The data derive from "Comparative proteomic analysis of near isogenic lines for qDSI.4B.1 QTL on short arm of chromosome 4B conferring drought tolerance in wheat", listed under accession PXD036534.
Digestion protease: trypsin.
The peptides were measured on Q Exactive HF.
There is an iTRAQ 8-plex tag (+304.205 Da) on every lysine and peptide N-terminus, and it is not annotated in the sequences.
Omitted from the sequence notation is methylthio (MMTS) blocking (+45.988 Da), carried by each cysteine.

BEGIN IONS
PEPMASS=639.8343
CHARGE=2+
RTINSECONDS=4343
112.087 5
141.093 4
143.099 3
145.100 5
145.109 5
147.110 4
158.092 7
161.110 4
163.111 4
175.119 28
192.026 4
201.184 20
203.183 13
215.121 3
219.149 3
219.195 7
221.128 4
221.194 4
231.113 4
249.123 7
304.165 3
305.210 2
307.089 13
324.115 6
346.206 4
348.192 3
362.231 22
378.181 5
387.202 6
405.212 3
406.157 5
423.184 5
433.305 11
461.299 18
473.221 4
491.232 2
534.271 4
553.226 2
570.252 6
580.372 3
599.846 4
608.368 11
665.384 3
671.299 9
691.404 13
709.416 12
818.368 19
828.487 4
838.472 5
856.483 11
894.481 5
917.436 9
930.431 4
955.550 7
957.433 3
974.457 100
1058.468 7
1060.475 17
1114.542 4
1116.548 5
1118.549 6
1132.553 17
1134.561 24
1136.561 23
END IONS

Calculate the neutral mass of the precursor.
1277.654 Da, i.e. (m/z − 1.00728) × 2.

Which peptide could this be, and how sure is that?
GVFTFVCR
Confidence: high, 99%
Also possible: none found

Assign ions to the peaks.
112.087  immonium R-NH3
158.092  y1-NH3+
175.119  y1+
305.210  intact tag
307.089  y2-NH3+
324.115  y2+
348.192  internal VFT
362.231  b1+
406.157  y3-NH3+
423.184  y3+
433.305  a2+
461.299  b2+
553.226  y4-NH3+
570.252  y4+
580.372  a3+
608.368  b3+
671.299  y5+
691.404  b4-H2O+
709.416  b4+
818.368  y6+
828.487  a5+
838.472  b5-H2O+
856.483  b5+
917.436  y7+
955.550  b6+

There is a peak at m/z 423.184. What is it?
That's y3+ at m/z 423.184, in other words the last 3 residues (VCR), charge 1+.

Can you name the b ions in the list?
b1, b2, b3, b4, b5 and b6.

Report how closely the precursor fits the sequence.
That is an error of -2.1 ppm, since the calculated m/z is 639.8356.